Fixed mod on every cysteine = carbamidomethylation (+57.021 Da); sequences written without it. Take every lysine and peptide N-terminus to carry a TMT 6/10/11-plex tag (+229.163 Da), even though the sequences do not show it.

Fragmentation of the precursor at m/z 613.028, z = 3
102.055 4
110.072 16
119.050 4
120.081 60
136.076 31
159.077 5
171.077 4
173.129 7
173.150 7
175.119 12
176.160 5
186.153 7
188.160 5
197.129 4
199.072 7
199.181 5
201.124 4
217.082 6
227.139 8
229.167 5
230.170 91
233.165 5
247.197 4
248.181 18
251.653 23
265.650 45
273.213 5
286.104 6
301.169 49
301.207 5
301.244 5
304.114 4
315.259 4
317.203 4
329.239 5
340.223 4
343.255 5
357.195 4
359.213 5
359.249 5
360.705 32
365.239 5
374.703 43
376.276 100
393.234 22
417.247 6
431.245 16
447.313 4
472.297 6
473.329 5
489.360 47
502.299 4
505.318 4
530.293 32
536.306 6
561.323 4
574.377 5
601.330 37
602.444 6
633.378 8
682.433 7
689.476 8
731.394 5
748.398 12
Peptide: YHAFLASESLIK, probability 99%
Modifications: only the fixed ones
Chemical formula: C81[13C]8H139N17[15N]2O22
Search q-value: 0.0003
Precursor neutral mass: 1836.062 Da
Stretches of unproven order: A6-E8
Explained peaks: {"immonium E": 102.055, "immonium H": 110.072, "immonium F": 120.081, "immonium Y": 136.076, "internal AS": 159.077, "internal SL-CO": 173.129, "internal SE-H2O": 199.072, "internal SL": 201.124, "internal SE": 217.082, "cleaved tag": 230.170, "b(2)^2": 265.650, "internal SES-H2O": 286.104, "b(3)^2": 301.169, "internal SES": 304.114, "y(1)-NH3": 359.249, "a(1)": 365.239, "b(4)^2": 374.703, "y(1)": 376.276, "b(1)": 393.234, "b(5)^2": 431.245, "y(2)": 489.360, "a(2)": 502.299, "b(2)": 530.293, "b(3)": 601.330, "y(3)": 602.444, "y(4)": 689.476, "b(4)": 748.398}

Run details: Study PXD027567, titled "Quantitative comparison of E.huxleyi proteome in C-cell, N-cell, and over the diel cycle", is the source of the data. The material is from Emiliania huxleyi. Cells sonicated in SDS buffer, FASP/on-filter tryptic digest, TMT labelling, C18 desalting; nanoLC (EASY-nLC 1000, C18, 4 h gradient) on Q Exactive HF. The proteins underwent trypsin digestion. Fragment spectra were generated by HCD and measured on Q Exactive HF.